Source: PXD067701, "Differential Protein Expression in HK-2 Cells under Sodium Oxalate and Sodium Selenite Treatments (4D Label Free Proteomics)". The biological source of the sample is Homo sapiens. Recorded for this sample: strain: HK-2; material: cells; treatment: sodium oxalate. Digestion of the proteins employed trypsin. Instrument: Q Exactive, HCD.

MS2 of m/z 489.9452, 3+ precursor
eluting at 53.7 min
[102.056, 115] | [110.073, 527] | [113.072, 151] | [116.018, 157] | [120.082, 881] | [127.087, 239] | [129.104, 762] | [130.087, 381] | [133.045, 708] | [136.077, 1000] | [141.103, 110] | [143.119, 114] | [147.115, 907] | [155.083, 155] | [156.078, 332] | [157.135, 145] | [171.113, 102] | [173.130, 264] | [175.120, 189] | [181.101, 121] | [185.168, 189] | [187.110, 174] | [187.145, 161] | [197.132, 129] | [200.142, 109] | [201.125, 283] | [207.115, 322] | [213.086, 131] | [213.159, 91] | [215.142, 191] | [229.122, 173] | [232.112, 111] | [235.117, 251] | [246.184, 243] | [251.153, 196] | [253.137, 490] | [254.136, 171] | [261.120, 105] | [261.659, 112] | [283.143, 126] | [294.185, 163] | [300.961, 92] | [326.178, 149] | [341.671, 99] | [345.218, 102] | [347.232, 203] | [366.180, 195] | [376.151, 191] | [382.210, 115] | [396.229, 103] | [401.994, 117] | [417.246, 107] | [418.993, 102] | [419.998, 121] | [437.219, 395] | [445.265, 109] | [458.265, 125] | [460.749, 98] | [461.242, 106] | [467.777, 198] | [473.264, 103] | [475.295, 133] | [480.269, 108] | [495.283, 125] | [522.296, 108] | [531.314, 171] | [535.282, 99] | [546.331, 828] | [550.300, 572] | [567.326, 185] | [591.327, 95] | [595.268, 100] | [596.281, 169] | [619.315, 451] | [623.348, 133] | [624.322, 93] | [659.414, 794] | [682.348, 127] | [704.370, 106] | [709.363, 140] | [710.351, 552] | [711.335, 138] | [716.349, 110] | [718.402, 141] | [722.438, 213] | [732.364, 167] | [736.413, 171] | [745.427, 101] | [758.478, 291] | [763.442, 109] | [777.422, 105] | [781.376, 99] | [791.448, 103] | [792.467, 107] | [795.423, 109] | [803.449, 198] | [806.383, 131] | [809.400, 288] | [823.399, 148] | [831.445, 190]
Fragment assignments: [(110.073, "imm(H)"), (129.104, "y1-H2O"), (130.087, "y1-NH3"), (133.045, "imm(C(cam))"), (147.115, "y1"), (246.184, "y2"), (251.153, "b2"), (347.232, "y3"), (366.180, "b3"), (437.219, "b4"), (458.265, "y4-NH3"), (475.295, "y4"), (546.331, "y5"), (550.300, "b5"), (659.414, "y6"), (758.478, "y7"), (809.400, "b7")]
Proposed peptides:
1. LHDALC[Carbamidomethyl]VLAQTVK (confidence 0.99)
Formula: C64H110N18O19S; Mass error: +15.1 ppm; Intensity explained: 34%; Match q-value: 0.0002; Observed mass: 1466.814 Da; Stretches of unproven order: L1-H2